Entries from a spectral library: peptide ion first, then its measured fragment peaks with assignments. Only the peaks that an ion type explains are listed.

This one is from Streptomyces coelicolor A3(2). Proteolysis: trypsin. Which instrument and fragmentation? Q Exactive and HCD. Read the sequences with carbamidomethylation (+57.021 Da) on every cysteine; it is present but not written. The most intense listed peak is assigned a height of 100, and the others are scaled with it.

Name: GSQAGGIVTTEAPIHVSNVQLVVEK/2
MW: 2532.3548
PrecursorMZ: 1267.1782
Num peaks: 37
101.0708 49 Imm-Q
110.0708 15 Imm-H
129.1014 15 y1-H2O+
130.0855 12 y1-NH3+
147.1117 44 y1+
202.0793 8 internal SN
228.1322 10 internal VQ
237.1335 10 internal HV
255.1061 30 b3-H2O+
258.1427 32 y2-H2O+
273.1174 17 b3+
276.1520 15 y2+
299.1677 14 internal AGGI
341.2167 11 internal VQL
344.1514 14 b4+
375.2218 67 y3+
383.1636 14 b5-H2O+
440.1863 17 b6-H2O+
458.1989 16 b6+
474.2874 53 y4+
543.2866 34 a7+
553.2693 59 b7-H2O+
571.2783 38 b7+
587.3702 17 y5+
642.3464 11 a8+
652.3395 16 b8-H2O+
670.3431 39 b8+
715.4158 24 y6+
928.5416 10 y8+
1015.5777 54 y9+
1055.4985 14 b12-NH3+
1114.6431 16 y10+
1186.6544 14 y23-NH3++
1251.6882 14 y11+
1461.8269 100 y13+
1532.8557 13 y14+
1863.9891 17 y17+
How sure: almost certain

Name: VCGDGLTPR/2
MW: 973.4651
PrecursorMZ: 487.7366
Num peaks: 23
112.0863 7 Imm-R-NH3
133.0421 26 Imm-C(cam)
158.0911 13 y1-NH3+
173.0545 5 internal GD
175.1177 40 y1+
190.0631 6 internal CG-CO
218.0582 9 internal CG
230.0758 5 internal GDG
232.1096 11 a2+
255.1427 50 y2-NH3+
260.1046 11 b2+
272.1695 50 y2+
333.0837 14 internal CGD
356.1880 8 y3-NH3+
373.2166 20 y3+
390.1049 4 internal CGDG
429.1973 4 y8-H2O++
525.3111 5 y5-H2O+
543.3204 91 y5+
658.3466 25 y6+
697.3568 7 y7-H2O+
715.3672 100 y7+
875.3923 33 y8+
How sure: almost certain